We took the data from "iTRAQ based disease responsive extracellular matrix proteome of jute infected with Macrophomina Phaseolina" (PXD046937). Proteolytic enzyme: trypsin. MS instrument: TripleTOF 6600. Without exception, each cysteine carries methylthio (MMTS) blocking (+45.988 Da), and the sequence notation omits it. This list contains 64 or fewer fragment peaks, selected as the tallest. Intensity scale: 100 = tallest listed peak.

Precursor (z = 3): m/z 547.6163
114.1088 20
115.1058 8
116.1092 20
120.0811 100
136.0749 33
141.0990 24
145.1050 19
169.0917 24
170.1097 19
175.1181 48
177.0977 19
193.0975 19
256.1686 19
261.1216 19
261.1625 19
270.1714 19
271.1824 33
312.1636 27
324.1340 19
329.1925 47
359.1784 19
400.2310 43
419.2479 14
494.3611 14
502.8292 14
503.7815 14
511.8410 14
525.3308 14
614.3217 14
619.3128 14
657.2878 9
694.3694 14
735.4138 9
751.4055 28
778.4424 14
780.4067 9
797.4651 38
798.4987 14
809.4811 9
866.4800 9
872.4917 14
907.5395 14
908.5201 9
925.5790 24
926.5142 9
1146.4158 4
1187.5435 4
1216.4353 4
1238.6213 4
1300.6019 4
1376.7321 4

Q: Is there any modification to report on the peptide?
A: No reportable modification.

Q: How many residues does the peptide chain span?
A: The peptide is 16 residues long.

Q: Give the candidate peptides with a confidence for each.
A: VVAALGYDTGFFAPGR [99%]

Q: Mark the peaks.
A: 120.0811: Imm-F; 175.1181: y1; 329.1925: y3; 400.2310: y4; 136.0749: Imm-Y; 751.4055: y7; 312.1636: y3-NH3; 256.1686: internal-AAL; 270.1714: b3; 694.3694: y6; 1187.5435: y11; 1300.6019: y12

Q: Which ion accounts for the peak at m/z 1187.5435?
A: m/z 1187.5435 corresponds to y11, i.e. the last 11 residues (GYDTGFFAPGR), charge 1+.

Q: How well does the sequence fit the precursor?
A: Theory gives m/z 547.6192; the error is then -5.3 ppm.

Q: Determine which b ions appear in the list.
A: b3.

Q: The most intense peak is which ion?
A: m/z 120.0811 is Imm-F: the immonium ion of phenylalanine.